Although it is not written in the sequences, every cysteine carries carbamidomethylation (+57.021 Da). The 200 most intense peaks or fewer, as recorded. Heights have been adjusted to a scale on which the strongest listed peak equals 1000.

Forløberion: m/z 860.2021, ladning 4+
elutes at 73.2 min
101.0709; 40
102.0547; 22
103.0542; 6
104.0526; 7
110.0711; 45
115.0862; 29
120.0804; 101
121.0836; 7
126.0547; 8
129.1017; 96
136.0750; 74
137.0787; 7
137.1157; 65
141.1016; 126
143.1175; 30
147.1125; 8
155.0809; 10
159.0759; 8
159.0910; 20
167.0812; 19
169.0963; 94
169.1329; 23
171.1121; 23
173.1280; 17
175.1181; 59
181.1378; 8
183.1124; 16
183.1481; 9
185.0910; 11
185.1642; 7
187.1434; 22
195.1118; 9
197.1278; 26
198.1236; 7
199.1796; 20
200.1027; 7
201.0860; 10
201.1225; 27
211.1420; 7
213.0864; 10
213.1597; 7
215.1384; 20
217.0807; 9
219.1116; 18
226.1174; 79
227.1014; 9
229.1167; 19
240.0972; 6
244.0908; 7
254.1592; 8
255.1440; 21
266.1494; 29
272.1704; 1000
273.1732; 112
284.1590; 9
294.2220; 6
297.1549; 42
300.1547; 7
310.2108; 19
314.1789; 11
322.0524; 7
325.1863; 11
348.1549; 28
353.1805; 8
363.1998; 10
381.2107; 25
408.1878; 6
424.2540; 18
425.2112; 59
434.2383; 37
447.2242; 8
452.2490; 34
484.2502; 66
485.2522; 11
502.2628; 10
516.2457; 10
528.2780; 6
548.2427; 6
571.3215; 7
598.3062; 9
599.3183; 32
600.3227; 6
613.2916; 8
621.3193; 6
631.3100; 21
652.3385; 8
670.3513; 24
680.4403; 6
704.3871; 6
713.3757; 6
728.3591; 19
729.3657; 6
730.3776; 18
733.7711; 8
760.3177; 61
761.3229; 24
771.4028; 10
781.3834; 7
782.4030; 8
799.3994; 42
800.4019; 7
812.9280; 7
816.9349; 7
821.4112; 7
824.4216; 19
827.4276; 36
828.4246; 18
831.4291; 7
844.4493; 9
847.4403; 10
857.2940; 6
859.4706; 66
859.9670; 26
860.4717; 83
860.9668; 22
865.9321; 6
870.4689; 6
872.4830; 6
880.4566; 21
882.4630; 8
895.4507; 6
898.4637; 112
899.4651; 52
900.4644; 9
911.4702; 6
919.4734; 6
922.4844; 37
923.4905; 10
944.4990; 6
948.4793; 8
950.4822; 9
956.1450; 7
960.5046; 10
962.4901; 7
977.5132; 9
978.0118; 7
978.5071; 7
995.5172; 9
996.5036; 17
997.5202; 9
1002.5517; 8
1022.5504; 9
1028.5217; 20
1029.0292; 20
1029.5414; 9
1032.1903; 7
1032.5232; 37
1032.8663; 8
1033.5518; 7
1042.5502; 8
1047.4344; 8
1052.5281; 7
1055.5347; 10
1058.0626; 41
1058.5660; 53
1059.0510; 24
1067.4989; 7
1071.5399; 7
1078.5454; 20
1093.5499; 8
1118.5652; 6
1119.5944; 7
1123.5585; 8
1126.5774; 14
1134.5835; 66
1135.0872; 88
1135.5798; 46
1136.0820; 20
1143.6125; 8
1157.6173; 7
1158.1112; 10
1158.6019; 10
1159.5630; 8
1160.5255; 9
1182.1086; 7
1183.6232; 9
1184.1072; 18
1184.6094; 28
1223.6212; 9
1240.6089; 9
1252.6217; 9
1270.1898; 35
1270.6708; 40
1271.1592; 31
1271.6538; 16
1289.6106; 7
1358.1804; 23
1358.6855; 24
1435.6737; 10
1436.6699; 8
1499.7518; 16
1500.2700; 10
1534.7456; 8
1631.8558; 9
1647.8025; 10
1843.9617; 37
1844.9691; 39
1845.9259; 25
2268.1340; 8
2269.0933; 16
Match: APPSVFAEVPQAQPVLVFKLTADFREDPDPR with an M+1 precursor
Posterior probability: 90%
PTMs: none; Formula: C158H242N40O46; Bonds covered: 15 of 30; Protein: Aspartate aminotransferase, cytoplasmic (GOT1, P17174); Position in protein: 2-32; Taxon: Homo sapiens; Neutral mass: 3436.779 Da (M+1 peak)
Annotated peaks: [(101.0709, "imm Q"), (102.0547, "imm E"), (120.0804, "imm F"), (121.0836, "imm F isotope"), (141.1016, "a2"), (167.0812, "int. PS-18"), (169.0963, "b2"), (169.1329, "int. VP-28"), (175.1181, "y1"), (185.0910, "int. PS"), (185.1642, "int. VL-28"), (187.1434, "int. LT-28"), (195.1118, "int. PP"), (197.1278, "int. VP"), (198.1236, "int. PQ-28"), (200.1027, "int. QA"), (201.0860, "int. AE"), (201.1225, "int. EV-28"), (213.0864, "int. DP"), (213.1597, "int. VL"), (215.1384, "int. LT"), (219.1116, "int. FA"), (226.1174, "int. PQ"), (229.1167, "int. EV"), (254.1592, "y2-18"), (255.1440, "y2-17"), (266.1494, "b3"), (272.1704, "y2"), (273.1732, "y2 isotope"), (284.1590, "int. PSV"), (297.1549, "int. PQA"), (300.1547, "int. AEV"), (310.2108, "int. PVL"), (325.1863, "a4"), (348.1549, "int. FAE"), (353.1805, "b4"), (381.2107, "int. PPSV"), (424.2540, "a5"), (425.2112, "int. PQAQ"), (434.2383, "b5-18"), (447.2242, "int. VFAE"), (452.2490, "b5"), (484.2502, "y4"), (485.2522, "y4 isotope"), (502.2628, "int. PSVFA"), (516.2457, "y8^2"), (528.2780, "int. PPSVF"), (548.2427, "int. DFRE"), (571.3215, "a6"), (599.3183, "b6"), (600.3227, "b6 isotope"), (631.3100, "int. PSVFAE"), (652.3385, "b7-18"), (670.3513, "b7"), (771.4028, "a8"), (781.3834, "b8-18"), (799.3994, "b8"), (800.4019, "b8 isotope"), (870.4689, "a9"), (880.4566, "b9-18"), (898.4637, "b9"), (899.4651, "b9 isotope"), (900.4644, "b9 2nd isotope"), (977.5132, "b10-18"), (995.5172, "b10"), (1058.0626, "y18^2"), (1058.5660, "y18^2 isotope"), (1157.6173, "y20^2"), (1158.1112, "y20^2 isotope")]

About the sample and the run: The sample under study is from Homo sapiens. Proteolysis was carried out with trypsin. The method of fragmentation was HCD.